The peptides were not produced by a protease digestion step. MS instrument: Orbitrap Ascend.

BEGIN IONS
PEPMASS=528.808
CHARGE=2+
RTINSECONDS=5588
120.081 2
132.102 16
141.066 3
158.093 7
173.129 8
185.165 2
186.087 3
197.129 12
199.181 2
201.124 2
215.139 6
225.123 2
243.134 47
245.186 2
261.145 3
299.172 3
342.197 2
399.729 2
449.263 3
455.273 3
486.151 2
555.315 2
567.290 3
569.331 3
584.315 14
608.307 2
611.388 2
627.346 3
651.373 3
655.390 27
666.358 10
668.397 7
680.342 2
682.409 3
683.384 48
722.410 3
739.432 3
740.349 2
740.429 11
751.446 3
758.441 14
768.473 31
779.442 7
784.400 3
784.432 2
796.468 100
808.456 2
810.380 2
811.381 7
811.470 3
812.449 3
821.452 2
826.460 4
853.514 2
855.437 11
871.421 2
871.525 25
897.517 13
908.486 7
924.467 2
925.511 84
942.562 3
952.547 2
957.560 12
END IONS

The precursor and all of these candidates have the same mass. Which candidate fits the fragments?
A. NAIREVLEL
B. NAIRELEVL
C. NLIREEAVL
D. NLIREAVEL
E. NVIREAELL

A, sequence NAIREVLEL. Number of matched b and y ions: 13 for A, 9 for B, 3 for C, 5 for D and 6 for E.

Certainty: 0.99
Interpreted peaks: y1 at 132.102; a2 at 158.093; b2 at 186.087; y2-H2O at 243.134; y2 at 261.145; b3 at 299.172; b6++ at 342.197; b4 at 455.273; b5-NH3 at 567.290; b5 at 584.315; a6 at 655.390; b6-NH3 at 666.358; b6 at 683.384; y6-H2O at 740.429; y6 at 758.441; a7 at 768.473; b7-NH3 at 779.442; b7 at 796.468; y7-H2O at 853.514; y7 at 871.525; a8 at 897.517; b8-NH3 at 908.486; b8 at 925.511; y8 at 942.562